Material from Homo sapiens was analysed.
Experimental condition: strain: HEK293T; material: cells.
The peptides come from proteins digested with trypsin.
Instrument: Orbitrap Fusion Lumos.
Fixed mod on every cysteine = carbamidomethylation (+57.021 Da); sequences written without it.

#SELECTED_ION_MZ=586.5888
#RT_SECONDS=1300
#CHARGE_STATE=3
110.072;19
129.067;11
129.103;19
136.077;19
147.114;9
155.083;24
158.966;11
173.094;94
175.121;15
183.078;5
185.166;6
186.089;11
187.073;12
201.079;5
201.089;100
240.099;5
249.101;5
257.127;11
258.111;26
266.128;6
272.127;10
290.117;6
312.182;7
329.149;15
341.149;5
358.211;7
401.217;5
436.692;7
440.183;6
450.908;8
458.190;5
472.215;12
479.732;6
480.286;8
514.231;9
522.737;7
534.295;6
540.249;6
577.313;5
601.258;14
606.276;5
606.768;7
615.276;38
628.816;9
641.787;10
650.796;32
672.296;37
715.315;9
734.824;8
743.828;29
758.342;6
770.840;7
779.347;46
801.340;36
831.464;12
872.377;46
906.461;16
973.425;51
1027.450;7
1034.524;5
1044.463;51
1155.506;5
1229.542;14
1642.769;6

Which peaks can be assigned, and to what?
imm(H) 110.07 | int AG 129.07 | a2 173.09 | y1 175.12 | b2-H2O 183.08 | int GQ 186.09 | int GE 187.07 | b2 201.09 | int EAG-H2O 240.10 | int AGQ 257.13 | int EAG 258.11 | b3 272.13 | y2 312.18 | b4 329.15 | y7^2+ 436.69 | b5-H2O 440.18 | b5 458.19 | y3 472.22 | y9^2+ 522.74 | y4 601.26 | y11-H2O^2+ 606.28 | y11-NH3^2+ 606.77 | y11^2+ 615.28 | y12-H2O^2+ 641.79 | y12^2+ 650.80 | y5 672.30 | y13^2+ 715.32 | y14-H2O^2+ 734.82 | y14^2+ 743.83 | y15-NH3^2+ 770.84 | y15^2+ 779.35 | y6 801.34 | y7 872.38 | y8 973.43 | y9 1044.46 | y10-NH3 1155.51 | y11 1229.54

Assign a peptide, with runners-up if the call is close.
AEAGEAGQATAEAECHR
Est. probability: 0.99

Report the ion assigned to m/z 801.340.
m/z 801.340 = y6; the last 6 residues (EAECHR), charge 1+.